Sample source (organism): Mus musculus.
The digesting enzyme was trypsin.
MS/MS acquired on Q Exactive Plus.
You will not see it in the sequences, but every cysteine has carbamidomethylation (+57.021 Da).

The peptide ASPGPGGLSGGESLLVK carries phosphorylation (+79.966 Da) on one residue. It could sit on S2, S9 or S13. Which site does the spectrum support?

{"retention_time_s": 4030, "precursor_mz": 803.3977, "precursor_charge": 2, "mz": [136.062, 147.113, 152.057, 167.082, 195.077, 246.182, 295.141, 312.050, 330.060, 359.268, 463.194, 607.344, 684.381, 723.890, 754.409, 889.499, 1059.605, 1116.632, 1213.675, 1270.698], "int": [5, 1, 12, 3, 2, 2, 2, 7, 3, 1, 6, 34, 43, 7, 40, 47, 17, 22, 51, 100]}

The evidence from y9+ at 889.499, y13+ at 1213.675 and y14+ at 1270.698 fits S2 and not S9. The fragment evidence, y9+ at 889.499, y13+ at 1213.675 and y14+ at 1270.698, agrees with S2 but not with S13. The modification resides on S2; written in full, AS(ph)PGPGGLSGGESLLVK.

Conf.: very high
Explained peaks:
- 1270.698: y14+
- 1213.675: y13+
- 889.499: y9+
- 684.381: y15++
- 754.409: p-H3PO4++
- 607.344: y13++
- 1116.632: y12+
- 1059.605: y11+
- 295.141: b4-H3PO4+
- 246.182: y2+
- 359.268: y3+
- 147.113: y1+